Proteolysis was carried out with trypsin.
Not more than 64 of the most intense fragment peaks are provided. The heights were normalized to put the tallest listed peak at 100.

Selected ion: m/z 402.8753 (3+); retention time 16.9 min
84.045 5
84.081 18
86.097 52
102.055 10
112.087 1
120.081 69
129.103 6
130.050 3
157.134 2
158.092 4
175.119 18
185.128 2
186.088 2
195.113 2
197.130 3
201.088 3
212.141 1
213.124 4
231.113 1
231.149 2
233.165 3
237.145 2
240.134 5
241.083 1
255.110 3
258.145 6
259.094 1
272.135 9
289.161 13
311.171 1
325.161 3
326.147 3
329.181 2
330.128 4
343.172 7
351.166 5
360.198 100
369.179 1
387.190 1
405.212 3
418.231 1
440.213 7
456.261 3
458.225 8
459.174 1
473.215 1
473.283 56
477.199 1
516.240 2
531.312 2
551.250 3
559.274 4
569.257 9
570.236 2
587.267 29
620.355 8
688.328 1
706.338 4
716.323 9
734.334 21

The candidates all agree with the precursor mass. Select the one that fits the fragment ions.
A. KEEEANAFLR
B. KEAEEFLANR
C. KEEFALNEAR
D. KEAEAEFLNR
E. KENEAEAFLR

Select B (KEAEEFLANR). Matched b and y ions stand at 6 for A, 11 for B, 3 for C, 5 for D and 2 for E.

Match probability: 99%
Explained peaks:
mz,ion
84.045,E-H2O immonium
84.081,K-NH3 immonium
86.097,L/I immonium
102.055,E immonium
112.087,R-NH3 immonium
120.081,F immonium
157.134,int LA-CO
158.092,y1-NH3
175.119,y1
185.128,int LA
186.088,int AN
201.088,int EA
237.145,y4^2
240.134,b2-H2O
241.083,int EE-H2O
258.145,b2
259.094,int EE
272.135,y2-NH3
289.161,y2
311.171,b3-H2O
329.181,b3
330.128,int EAE
343.172,y3-NH3
360.198,y3
440.213,b4-H2O
456.261,y4-NH3
458.225,b4
459.174,int EAEE
473.283,y4
477.199,int AEEF
559.274,a5
569.257,b5-H2O
570.236,b5-NH3
587.267,b5
620.355,y5
706.338,a6
716.323,b6-H2O
734.334,b6